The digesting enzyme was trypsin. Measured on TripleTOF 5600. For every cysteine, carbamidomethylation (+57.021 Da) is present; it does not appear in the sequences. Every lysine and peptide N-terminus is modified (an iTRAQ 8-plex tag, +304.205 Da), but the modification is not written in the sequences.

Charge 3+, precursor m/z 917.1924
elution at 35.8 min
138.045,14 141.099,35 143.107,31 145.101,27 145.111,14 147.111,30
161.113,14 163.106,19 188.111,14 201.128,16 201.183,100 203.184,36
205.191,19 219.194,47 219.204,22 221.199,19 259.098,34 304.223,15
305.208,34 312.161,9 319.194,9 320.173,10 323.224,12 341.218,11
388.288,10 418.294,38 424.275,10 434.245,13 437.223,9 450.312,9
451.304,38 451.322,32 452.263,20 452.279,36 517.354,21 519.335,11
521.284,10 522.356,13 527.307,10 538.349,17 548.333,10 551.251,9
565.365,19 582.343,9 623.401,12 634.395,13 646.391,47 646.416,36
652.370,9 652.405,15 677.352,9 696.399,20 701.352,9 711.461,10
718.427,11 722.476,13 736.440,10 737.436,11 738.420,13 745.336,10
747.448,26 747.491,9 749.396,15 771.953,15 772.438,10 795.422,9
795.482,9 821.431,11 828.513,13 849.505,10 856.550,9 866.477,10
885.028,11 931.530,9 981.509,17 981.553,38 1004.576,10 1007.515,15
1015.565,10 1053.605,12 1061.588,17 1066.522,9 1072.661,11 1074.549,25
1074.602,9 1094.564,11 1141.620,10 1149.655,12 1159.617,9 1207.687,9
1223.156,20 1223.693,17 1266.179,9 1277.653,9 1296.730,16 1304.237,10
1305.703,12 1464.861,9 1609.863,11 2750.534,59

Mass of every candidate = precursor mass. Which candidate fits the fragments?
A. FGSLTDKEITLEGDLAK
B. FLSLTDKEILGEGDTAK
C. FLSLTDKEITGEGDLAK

Pick B, FLSLTDKEILGEGDTAK. The counts of b and y ions that match are 4 for A, 13 for B and 10 for C.

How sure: 99%
Assigned peaks:
- y1, 451.322
- b1, 452.279
- y2, 522.356
- b2, 565.365
- y3, 623.401
- b3-H2O, 634.395
- b3, 652.405
- y4, 738.420
- b8²⁺, 771.953
- b10²⁺, 885.028
- y7, 981.509
- b6, 981.553
- b16-NH3²⁺, 1141.620
- y16²⁺, 1149.655
- y9, 1207.687